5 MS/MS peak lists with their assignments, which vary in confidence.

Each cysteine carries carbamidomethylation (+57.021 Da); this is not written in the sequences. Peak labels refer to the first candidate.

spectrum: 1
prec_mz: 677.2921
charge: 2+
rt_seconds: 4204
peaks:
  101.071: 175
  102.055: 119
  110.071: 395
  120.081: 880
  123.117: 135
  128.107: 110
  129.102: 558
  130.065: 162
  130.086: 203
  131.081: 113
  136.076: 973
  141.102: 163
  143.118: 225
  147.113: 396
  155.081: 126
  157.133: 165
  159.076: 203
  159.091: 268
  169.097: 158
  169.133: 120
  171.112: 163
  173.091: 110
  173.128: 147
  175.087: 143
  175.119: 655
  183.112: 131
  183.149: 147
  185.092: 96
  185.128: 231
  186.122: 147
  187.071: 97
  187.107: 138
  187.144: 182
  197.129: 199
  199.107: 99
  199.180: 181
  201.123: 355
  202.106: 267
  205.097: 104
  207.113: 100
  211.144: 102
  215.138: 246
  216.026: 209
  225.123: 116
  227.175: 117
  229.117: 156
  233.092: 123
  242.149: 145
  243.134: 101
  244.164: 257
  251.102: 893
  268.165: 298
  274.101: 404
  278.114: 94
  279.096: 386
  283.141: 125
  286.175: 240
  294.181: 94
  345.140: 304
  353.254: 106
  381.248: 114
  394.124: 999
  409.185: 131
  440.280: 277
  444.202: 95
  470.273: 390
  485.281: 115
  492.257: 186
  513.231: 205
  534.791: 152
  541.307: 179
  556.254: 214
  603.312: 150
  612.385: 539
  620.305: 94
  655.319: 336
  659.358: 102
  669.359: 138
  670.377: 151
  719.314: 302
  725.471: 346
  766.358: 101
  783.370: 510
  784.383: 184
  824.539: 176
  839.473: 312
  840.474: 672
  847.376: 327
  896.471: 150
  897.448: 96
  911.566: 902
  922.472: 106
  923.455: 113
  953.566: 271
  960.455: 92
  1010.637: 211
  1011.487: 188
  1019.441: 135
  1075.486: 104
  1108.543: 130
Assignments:
immonium Q	101.071
immonium F	120.081
immonium Y	136.076
y1	175.119
a2	251.102
b2	279.096
b3	394.124
y3	409.185
y4-CH4SO	492.257
y4	556.254
y5-CH4SO	655.319
y5	719.314
y6	847.376
y7	960.455
y8-CH4SO	1011.487
y8	1075.486
Potential peptides: {"N[Deamidated]YDIQYFSM[Oxidation]R": "very strong"}
Calculated mass: 1352.5707 Da
Mass error: -0.8 ppm
Bond coverage: 7 of 9
Order taken from the database: N1-Y2, S8-M9

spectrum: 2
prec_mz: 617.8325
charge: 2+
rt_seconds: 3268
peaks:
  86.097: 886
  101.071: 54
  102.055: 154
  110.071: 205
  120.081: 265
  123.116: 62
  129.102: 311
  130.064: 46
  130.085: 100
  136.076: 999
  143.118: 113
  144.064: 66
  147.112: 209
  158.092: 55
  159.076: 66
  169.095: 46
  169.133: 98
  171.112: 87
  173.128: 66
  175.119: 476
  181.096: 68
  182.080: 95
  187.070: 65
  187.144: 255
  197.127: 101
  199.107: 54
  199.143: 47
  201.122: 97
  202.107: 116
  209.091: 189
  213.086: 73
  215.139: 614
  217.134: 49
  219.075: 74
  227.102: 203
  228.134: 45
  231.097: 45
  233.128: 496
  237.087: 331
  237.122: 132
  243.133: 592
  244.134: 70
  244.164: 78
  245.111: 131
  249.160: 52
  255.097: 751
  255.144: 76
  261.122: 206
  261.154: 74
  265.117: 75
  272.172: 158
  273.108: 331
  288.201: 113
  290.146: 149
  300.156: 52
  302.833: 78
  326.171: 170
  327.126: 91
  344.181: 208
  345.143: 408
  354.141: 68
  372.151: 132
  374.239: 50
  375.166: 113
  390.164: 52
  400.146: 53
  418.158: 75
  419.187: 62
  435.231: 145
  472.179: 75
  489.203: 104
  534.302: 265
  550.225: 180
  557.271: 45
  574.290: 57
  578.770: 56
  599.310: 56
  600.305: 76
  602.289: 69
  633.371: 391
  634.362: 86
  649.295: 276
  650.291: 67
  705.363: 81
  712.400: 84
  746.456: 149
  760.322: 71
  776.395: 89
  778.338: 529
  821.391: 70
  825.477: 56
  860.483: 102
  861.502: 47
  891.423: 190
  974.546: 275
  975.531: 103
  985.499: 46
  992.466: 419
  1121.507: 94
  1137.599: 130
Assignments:
immonium L/I	86.097
immonium Y	136.076
y1-NH3	158.092
y1	175.119
a2	233.128
y2-NH3	255.144
b2	261.122
y2	272.172
b3	375.166
y3	435.231
b4-NH3	472.179
b4	489.203
y4	534.302
b5	602.289
y5	633.371
y6	746.456
y7	860.483
y8	974.546
y9	1137.599
Potential peptides: {"PYNNLVVYPR": "very strong"}
Calculated mass: 1233.6506 Da
Mass error: -0.1 ppm
Bond coverage: 9 of 9
Order taken from the database: none

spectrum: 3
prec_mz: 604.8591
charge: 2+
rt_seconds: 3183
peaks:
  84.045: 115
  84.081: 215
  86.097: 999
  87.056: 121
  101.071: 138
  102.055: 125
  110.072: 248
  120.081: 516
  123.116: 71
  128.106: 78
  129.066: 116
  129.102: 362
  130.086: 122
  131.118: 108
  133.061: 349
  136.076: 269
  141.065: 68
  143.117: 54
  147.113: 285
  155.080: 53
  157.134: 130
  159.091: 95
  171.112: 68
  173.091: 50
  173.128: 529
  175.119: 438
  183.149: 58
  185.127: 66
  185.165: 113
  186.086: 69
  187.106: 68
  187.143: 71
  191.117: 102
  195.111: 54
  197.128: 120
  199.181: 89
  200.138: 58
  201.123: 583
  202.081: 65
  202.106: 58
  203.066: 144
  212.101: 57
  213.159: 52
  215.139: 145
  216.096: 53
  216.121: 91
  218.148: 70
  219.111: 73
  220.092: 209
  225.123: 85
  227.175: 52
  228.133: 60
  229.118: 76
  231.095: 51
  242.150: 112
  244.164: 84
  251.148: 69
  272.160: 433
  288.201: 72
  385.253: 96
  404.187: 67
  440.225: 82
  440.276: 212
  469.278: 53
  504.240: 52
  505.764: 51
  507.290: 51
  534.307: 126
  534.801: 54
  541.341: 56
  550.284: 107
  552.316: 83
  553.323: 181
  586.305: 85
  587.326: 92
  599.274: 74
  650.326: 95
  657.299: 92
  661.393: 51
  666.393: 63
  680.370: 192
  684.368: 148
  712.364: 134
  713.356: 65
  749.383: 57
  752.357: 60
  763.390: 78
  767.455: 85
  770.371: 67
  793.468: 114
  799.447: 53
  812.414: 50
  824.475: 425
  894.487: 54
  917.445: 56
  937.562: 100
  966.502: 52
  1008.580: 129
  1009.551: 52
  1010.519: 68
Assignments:
immonium L/I	86.097
immonium H	110.072
a2	173.128
y1	175.119
b2	201.123
internal-AIG	242.150
a3	244.164
b3	272.160
y9^2	469.278
y5	553.323
y6	666.393
y7	767.455
y8	824.475
y9	937.562
y10	1008.580
Potential peptides: {"SLAIGTIIGHAR": "very strong"}
Calculated mass: 1207.7037 Da
Mass error: -0.0 ppm
Bond coverage: 7 of 11
Order taken from the database: S1-L2, I8-A11

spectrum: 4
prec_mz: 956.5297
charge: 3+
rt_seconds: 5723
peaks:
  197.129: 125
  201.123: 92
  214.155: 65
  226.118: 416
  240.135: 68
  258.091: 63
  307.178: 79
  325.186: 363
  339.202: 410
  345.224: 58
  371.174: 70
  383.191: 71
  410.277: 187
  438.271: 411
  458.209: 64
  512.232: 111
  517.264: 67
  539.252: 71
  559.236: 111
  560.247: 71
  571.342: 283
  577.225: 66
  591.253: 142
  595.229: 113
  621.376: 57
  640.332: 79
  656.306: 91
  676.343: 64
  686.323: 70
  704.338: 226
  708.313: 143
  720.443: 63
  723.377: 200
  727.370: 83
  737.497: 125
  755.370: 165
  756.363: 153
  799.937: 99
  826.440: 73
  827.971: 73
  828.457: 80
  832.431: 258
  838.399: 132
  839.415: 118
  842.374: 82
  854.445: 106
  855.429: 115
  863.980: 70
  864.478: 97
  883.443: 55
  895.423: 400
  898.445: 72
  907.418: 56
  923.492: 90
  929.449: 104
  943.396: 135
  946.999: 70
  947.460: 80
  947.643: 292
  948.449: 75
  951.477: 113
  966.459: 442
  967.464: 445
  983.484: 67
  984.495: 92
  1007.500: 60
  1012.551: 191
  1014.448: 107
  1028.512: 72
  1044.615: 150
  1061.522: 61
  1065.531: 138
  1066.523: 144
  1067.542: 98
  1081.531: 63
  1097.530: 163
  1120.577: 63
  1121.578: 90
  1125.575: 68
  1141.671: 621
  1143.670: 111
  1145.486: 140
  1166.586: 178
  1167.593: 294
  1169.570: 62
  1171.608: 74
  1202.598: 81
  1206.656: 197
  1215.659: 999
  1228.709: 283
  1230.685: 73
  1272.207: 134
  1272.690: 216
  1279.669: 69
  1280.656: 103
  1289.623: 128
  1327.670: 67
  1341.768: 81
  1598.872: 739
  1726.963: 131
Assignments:
b2	197.129
b3-H2O	307.178
b3	325.186
internal-PQL	339.202
y3	345.224
internal-PCL	371.174
a4	410.277
b4	438.271
internal-PCLS	458.209
y10^2	571.342
internal-PGFSW[Oxidation]	591.253
y5	621.376
internal-PGFSW[Oxidation]I	704.338
y6	720.443
b13-NH3^2	755.370
y14^2	799.937
b8	826.440
b15-NH3^2	855.429
y15^2	863.980
y15^2 M+1	864.478
y17-H2O^2	1012.551
b9	1028.512
y9	1044.615
y10	1141.671
y21-H2O^2	1206.656
y21^2	1215.659
y11	1228.709
y22^2	1272.207
y12	1341.768
y14	1598.872
y15	1726.963
Potential peptides: {"VPQLPGFSW[Oxidation]IKPCLSPPNIVYIGLR": "weak", "VPQLP[Oxidation]GFSWIKPCLSPPNIVYIGLR": "very weak"}
Positional isomers that this scan does not fully resolve.

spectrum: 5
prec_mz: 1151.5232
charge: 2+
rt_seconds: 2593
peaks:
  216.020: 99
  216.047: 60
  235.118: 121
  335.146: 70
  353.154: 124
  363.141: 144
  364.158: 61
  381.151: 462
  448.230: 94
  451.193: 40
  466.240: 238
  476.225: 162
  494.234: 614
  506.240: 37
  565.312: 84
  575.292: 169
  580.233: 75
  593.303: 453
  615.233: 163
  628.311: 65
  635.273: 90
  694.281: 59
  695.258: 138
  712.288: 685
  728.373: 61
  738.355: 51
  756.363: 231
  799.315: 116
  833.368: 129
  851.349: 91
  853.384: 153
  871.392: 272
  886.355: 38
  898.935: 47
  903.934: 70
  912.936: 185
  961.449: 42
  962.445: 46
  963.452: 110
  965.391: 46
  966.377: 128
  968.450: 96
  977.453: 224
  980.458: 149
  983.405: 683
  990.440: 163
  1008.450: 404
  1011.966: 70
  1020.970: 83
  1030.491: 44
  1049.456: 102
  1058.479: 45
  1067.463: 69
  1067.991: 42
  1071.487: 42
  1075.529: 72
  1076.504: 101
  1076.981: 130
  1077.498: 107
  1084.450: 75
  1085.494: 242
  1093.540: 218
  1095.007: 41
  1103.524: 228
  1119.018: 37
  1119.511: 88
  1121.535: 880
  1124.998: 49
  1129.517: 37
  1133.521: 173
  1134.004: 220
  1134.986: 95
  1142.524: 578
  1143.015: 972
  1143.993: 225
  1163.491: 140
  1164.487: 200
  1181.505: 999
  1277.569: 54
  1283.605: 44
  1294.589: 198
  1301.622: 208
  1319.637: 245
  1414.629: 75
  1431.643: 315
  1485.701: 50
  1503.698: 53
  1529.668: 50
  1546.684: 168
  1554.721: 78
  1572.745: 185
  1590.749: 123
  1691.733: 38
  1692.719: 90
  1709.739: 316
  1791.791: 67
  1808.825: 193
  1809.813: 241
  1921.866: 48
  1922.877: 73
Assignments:
internal-PH	235.118
a4	353.154
b4-H2O	363.141
internal-PHE	364.158
b4	381.151
internal-SPHE	451.193
a5	466.240
b5-H2O	476.225
b5	494.234
a6	565.312
b6-H2O	575.292
internal-PHESE	580.233
b6	593.303
y5	615.233
internal-PSSPHE	635.273
y6-H2O	694.281
y6-NH3	695.258
y6	712.288
a7	728.373
b7-H2O	738.355
b7	756.363
y7	799.315
b8-H2O	853.384
b8	871.392
y8	886.355
b17-H2O^2	903.934
b17^2	912.936
y17^2	961.449
y9-H2O	965.391
y9-NH3	966.377
b18-H2O^2	968.450
b18^2	977.453
a9	980.458
y9	983.405
b9-H2O	990.440
b9	1008.450
b19-H2O^2	1011.966
b19^2	1020.970
y19^2	1058.479
y10	1084.450
b20^2	1085.494
a10	1093.540
b10-H2O	1103.524
b10	1121.535
p-H2O^2	1142.524
p-NH3^2	1143.015
y11-H2O	1163.491
y11-NH3	1164.487
y11	1181.505
y12-NH3	1277.569
y12	1294.589
b12-H2O	1301.622
b12	1319.637
y13-NH3	1414.629
y13	1431.643
b14-H2O	1485.701
y14	1546.684
b15-H2O	1572.745
b15	1590.749
y15-H2O	1691.733
y15-NH3	1692.719
y15	1709.739
y16-NH3	1791.791
y17	1921.866
y17 M+1	1922.877
Potential peptides: {"EGGHIVYDHLPTPSSPHESEN": "very strong"}
Calculated mass: 2301.0298 Da
Mass error: +0.9 ppm
Bond coverage: 18 of 20
Order taken from the database: E1-G2, G3-H4

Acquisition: In terms of species, the sample is from Mus musculus. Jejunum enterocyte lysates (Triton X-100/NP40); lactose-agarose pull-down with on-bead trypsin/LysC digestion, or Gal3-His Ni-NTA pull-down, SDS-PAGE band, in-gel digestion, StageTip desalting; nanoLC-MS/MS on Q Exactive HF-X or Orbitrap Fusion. Sample conditions: strain: C57BL/6; material: jejunum enterocytes. Proteins were digested with trypsin. The experiment used HCD for fragmentation.